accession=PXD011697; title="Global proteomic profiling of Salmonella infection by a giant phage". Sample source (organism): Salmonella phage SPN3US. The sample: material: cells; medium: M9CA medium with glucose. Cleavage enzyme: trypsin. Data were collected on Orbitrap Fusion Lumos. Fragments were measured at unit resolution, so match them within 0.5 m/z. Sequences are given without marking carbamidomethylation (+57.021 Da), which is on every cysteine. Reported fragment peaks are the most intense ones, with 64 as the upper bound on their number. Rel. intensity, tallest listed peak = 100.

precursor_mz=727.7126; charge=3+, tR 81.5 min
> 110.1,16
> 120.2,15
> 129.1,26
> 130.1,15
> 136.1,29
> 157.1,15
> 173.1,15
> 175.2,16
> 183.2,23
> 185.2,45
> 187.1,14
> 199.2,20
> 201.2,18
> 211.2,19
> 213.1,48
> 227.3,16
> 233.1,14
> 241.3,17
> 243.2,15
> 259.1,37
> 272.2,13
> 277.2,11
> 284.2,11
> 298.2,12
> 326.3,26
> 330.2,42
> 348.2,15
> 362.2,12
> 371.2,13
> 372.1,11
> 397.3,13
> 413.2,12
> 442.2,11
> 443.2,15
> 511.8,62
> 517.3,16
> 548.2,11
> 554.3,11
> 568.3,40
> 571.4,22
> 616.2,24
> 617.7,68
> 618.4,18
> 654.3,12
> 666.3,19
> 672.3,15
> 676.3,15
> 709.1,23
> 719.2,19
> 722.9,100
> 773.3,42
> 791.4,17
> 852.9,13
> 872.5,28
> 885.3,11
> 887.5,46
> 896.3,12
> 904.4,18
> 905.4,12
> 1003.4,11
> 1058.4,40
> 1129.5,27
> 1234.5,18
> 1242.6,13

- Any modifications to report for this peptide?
  No, there is none to report.

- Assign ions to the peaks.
  y2 277.2 | b3 371.2 | b8 885.3 | b8(2+) 443.2 | b9(2+) 511.8 | b10(2+) 568.3 | b11 1234.5 | b11(2+) 617.7 | b12(2+) 666.3 | b13(2+) 722.9 | b15(2+) 852.9 | b16(2+) 896.3 | y2-18 259.1 | b6-17 654.3 | b16-18(2+) 887.5 | imm H 110.1 | imm Y 136.1

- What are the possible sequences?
  * VRDDANTLHIVPLPYSLEE, 99%

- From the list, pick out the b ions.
  b3, b8, b9, b10, b11, b12, b13, b15 and b16.